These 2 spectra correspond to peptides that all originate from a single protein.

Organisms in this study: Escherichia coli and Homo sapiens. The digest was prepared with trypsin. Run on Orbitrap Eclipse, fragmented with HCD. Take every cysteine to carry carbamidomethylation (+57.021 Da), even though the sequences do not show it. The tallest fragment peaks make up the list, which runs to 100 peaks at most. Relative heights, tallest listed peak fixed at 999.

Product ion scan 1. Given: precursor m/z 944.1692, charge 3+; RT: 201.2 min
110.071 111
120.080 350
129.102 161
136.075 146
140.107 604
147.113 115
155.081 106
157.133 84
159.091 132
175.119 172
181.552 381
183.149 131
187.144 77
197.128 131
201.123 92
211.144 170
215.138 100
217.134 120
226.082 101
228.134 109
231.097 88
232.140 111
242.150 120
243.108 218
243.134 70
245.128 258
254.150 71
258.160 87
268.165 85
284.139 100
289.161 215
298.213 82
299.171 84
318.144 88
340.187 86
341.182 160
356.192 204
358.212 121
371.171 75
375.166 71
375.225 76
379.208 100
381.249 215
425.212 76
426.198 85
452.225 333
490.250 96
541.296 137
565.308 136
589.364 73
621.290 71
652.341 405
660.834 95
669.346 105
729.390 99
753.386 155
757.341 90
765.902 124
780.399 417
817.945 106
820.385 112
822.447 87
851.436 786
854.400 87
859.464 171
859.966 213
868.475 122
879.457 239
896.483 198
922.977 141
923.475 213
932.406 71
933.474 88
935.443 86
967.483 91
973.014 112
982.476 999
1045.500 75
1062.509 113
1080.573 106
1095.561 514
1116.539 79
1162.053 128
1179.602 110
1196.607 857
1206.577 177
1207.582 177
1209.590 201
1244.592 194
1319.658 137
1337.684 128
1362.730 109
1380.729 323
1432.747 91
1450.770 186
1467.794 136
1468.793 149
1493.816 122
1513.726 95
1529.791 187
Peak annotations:
ion	m/z
y1 +R	175.119
y2 +G	232.140
y3 +G	289.161
y4 +Y	452.225
y5 +I	565.308
y6 +S	652.341
y7 +Q	780.399
y8 +A	851.436
y9 +M	982.476
y10 +L	1095.561
y11 +T	1196.607
y12 +K(+56.03)	1380.729
y13 +L	1493.816
b2 +QN	243.108
b3 +I	356.192
b8	896.483
b12	1337.684
b12^2	669.346
b13 +L	1450.770
b14^2 +K(+56.03)	817.945
b15^2 +T	868.475
y12-H2O	1362.730
b2-NH3	226.082
b4-H2O	425.212
b4-NH3	426.198
b8-NH3	879.457
b12-NH3^2	660.834
b13-H2O	1432.747
b15-H2O^2	859.464
b15-NH3^2	859.966
internal IP-CO	183.149
internal TL-CO	187.144
internal TL-H2O	197.128
internal IS	201.123
internal IP	211.144
internal TL	215.138
internal NI	228.134
internal PW	284.139
internal LK(+56.03)	298.213
internal PDK	341.182
internal PWS	371.171
Imm-Y	136.075
Imm-W	159.091
Suggested sequence: QNISPDKIPWSALK(+56.03)TLMAQSIYGGR [90%]

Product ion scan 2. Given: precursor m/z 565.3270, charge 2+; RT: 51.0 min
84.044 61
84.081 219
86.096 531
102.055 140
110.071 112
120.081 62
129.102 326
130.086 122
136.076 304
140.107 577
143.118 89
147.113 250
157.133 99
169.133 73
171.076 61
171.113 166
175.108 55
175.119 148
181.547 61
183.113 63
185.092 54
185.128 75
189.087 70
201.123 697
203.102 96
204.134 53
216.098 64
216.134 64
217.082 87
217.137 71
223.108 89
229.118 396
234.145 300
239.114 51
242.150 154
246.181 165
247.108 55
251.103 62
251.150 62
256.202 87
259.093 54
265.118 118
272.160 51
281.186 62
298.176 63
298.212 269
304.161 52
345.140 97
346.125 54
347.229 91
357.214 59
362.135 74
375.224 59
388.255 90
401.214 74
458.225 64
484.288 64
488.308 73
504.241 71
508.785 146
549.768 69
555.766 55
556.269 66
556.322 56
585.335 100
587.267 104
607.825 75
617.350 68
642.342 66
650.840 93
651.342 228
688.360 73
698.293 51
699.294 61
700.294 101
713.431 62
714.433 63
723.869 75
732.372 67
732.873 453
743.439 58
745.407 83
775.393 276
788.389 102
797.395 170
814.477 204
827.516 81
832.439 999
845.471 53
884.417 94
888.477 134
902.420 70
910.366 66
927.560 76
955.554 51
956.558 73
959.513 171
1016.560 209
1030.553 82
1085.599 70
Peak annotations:
ion	m/z
y1 +K	147.113
y2 +V	246.181
y3 +E	375.224
y4 +L	488.308
y5 +E	617.350
y6 +Q	745.407
y7 +S	832.439
y8 +K(+56.03)	1016.560
y8^2	508.785
b2 +IK(+56.03)	298.212
b5 +SQE	642.342
y1-H2O	129.102
y1-NH3	130.086
y3-H2O	357.214
b2-NH3	281.186
precursor-H2O^2	556.322
internal SQE	345.140
internal SQEL	458.225
Imm-E-H2O	84.044
Imm-K-NH3	84.081
Imm-L/I	86.096
Imm-E	102.055
Suggested sequence: IK(+56.03)SQELEVK [90%]

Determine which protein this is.
Cytoplasmic dynein 1 heavy chain 1 (DYNC1H1, Q14204, Homo sapiens).